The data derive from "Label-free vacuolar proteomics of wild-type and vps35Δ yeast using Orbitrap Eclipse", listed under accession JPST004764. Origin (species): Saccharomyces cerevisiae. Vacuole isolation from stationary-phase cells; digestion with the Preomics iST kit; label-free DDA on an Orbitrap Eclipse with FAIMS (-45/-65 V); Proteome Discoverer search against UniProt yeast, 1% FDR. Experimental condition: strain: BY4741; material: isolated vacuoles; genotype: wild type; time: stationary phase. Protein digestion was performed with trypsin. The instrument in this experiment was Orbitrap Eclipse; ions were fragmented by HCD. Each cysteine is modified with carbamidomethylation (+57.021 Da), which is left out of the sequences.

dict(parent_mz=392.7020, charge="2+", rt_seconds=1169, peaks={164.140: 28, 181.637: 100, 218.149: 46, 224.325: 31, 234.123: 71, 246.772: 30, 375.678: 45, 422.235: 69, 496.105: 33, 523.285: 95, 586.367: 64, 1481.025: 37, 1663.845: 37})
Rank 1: NFTGFAK, 98%
Mods: none
Chemical formula: C37H53N9O10
Calculated monoisotopic mass: 783.3915 Da
Precursor mass error: -2.7 ppm
Matched intensity: 41%
Bond coverage: 3 of 6
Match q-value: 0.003
Taxon: Saccharomyces cerevisiae
Specificity: one end was not made by the enzyme
Fragment annotation:
| m/z | ion |
|---|---|
| 218.149 | y2+ |
| 234.123 | a2+ |
| 422.235 | y4+ |
| 523.285 | y5+ |